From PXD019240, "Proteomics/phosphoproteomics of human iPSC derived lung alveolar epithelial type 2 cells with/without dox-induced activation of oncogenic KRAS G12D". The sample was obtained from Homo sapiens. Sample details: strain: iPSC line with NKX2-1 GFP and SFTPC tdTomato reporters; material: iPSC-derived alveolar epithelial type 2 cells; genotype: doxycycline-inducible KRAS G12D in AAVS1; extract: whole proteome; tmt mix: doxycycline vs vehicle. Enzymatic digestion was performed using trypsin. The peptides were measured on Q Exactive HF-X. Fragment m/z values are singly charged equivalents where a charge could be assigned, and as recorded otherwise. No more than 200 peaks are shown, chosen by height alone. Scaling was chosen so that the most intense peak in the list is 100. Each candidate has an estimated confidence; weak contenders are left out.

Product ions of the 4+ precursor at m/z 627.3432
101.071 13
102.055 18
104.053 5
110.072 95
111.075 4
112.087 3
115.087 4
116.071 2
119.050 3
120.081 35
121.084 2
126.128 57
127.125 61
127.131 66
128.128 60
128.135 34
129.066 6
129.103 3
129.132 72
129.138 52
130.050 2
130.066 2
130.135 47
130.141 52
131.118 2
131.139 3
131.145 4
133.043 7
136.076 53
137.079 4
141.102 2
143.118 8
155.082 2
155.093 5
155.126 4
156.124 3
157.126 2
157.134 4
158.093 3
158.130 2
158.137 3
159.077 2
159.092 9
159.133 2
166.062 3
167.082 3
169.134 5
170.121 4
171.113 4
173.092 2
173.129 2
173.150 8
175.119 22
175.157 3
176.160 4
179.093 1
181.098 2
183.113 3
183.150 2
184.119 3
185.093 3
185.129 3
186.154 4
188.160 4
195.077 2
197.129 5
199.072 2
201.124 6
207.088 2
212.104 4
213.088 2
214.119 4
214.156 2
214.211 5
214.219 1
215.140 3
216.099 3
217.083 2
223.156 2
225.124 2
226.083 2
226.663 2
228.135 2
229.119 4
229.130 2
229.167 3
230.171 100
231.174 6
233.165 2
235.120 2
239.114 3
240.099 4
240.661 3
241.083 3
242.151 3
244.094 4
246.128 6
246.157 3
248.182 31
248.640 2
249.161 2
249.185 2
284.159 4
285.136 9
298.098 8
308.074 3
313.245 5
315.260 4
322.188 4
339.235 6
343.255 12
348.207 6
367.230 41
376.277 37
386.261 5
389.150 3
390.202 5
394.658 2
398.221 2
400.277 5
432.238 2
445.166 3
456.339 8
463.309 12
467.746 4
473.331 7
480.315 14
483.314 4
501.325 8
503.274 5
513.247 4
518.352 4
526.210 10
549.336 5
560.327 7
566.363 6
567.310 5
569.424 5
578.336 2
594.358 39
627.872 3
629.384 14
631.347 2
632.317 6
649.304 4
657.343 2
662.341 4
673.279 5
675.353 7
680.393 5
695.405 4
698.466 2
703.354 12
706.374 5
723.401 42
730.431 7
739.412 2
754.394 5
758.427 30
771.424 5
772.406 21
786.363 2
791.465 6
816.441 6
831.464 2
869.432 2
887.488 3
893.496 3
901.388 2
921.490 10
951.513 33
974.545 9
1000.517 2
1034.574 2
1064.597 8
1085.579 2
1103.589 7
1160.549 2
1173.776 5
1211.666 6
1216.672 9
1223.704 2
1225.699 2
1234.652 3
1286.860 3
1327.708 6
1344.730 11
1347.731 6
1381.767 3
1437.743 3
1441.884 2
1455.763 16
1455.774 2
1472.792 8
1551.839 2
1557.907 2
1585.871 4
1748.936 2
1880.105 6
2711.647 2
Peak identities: 175.119 y1 +R | 974.545 y6 | 1103.589 y7 +E | 1216.672 y8 +L | 1344.730 y9 +Q | 1472.792 y10 +Q | 1585.871 y11 +L | 1748.936 y12 +Y | 343.255 b1 +[+229.1629]-L | 400.277 b2 +G | 501.325 b3 +T | 629.384 b4 +Q | 758.427 b5 +E | 921.490 b6 +Y | 1034.574 b7 +L | 158.093 y1-NH3 | 1085.579 y7-H2O | 1327.708 y9-NH3 | 1455.763 y10-NH3 | 483.314 b3-H2O | 315.260 a1 | 473.331 a3 | 730.431 a5 | 893.496 a6 | 101.071 immonium Q | 102.055 immonium E | 104.053 immonium M | 110.072 immonium H | 112.087 immonium R-NH3 | 136.076 immonium Y | 230.171 tag ion | 126.128 reporter ion | 127.125 reporter ion | 127.131 reporter ion | 128.128 reporter ion | 128.135 reporter ion | 129.132 reporter ion | 129.138 reporter ion | 130.135 reporter ion | 130.141 reporter ion | 131.139 reporter ion | 131.145 reporter ion | 111.075 immonium H+i | 137.079 immonium Y+i | 231.174 tag ion+i
Interpretation: [+229.1629]-LGTQEYLQQLESHMK[+229.1629]SR
Conf.: 0.99
Modified residues: a TMT 6/10/11-plex tag on the N-terminus and a TMT 6/10/11-plex tag on K15; Calculated mass: 2505.3415 Da; Mass error: +0.9 ppm; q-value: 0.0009; Protein: Enhancer of mRNA-decapping protein 4 (EDC4, Q6P2E9); Protein positions: 1143-1159; Organism: Homo sapiens; Measured neutral mass: 2505.344 Da; Residues whose order the peaks leave open: S12-S16